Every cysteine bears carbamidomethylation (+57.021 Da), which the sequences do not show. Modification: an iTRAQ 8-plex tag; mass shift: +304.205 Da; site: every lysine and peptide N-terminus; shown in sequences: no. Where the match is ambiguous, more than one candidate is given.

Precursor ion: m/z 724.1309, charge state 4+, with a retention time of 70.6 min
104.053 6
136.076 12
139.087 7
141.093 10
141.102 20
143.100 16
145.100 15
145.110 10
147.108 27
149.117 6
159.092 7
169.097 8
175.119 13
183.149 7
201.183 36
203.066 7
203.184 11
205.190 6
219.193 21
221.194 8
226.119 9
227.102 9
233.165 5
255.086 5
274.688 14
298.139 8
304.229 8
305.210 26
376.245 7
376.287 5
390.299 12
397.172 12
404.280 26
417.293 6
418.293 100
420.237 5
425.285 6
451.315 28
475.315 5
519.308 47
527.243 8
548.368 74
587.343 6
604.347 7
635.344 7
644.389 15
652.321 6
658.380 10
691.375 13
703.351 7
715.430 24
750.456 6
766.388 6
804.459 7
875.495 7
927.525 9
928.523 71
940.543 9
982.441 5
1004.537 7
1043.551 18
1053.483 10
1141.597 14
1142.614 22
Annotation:
mz,ion
451.315,y(1)
548.368,y(2)
274.688,y(2)^2
418.293,b(1)
644.389,b(3)
715.430,b(4)
940.543,b(7)
390.299,a(1)
226.119,internal PAG
298.139,internal PEA
397.172,internal PPSD
305.210,cleaved tag
Candidate peptides: {"IPEAPAGPPSDFGLFLSDDDPK": "90%"}
Formula: C118[13C]14H201N29[15N]2O41 | Calculated monoisotopic mass: 2892.5007 Da | Error: -2.1 ppm | Matched intensity: 34% | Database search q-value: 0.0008 | Source protein: Talin-1 (TLN1, Q9Y490) | Protein positions: 36-57 | Species: Homo sapiens | Measured neutral mass: 2892.494 Da
Likely also present: DTMSDQALEALSASLGTR (3+, m/z 724.03): y(1) 175.119, b(3) 652.321, y(7) 691.375, y(8) 804.459, y(9) 875.495, b(6) 982.441, y(10) 1004.537, b(7) 1053.483

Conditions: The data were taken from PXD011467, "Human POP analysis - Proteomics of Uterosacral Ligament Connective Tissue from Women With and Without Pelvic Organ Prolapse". The sample was obtained from Homo sapiens. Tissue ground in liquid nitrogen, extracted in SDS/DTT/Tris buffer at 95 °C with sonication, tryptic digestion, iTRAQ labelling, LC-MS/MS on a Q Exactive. Digestion was done with trypsin. The instrument in this experiment was Q Exactive.